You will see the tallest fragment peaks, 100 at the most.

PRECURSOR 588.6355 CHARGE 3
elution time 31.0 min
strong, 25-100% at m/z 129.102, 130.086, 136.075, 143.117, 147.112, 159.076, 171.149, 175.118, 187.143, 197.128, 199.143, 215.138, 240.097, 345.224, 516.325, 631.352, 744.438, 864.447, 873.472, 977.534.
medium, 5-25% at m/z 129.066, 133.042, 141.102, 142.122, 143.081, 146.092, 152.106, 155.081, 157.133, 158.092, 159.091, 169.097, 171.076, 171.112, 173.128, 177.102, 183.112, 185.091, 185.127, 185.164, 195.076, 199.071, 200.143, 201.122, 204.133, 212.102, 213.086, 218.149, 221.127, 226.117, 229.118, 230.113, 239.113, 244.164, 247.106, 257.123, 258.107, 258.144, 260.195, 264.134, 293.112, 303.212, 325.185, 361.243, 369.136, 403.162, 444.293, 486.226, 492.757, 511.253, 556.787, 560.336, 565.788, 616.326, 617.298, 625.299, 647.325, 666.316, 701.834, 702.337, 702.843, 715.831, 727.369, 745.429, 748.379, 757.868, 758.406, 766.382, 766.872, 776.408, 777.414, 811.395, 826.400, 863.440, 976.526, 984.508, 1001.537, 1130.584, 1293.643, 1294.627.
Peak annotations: y1-H2O = 129.10, y1-NH3 = 130.09, Y immonium = 136.08, y1 = 147.11, a2 = 187.14, b2-H2O = 197.13, b2 = 215.14, y2 = 303.21, b3-H2O = 325.19, y8-NH3²⁺ = 492.76, y4 = 516.33, y9-H2O²⁺ = 556.79, y9²⁺ = 565.79, b5-NH3 = 617.30, y5 = 631.35, y10²⁺ = 647.33, y11-NH3²⁺ = 702.84, y6 = 744.44, y12-H2O²⁺ = 766.38, y12-NH3²⁺ = 766.87, y7 = 873.47, y8-NH3 = 984.51, y8 = 1001.54, y9 = 1130.58, y10 = 1293.64
Candidate peptides:
* LTQQYEQELDNVRK	99%
Modified residues: none
Molecular formula: C75H122N22O27
Precursor mass error: -0.2 ppm
Share of listed intensity explained: 37%
Backbone bonds with an ion: 10 of 13
Precursor neutral mass: 1762.885 Da
Residues whose order the peaks leave open: L1-T2, N11-V12

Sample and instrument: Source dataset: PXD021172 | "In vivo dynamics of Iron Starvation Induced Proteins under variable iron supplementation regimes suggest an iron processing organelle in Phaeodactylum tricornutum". The analysed material came from Phaeodactylum tricornutum. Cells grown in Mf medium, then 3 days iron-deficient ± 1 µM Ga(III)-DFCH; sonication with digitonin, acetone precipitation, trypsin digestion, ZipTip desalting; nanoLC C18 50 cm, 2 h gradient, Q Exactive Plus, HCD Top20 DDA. Experimental condition: material: cells. Protease: trypsin. Instrument of acquisition: Q Exactive Plus.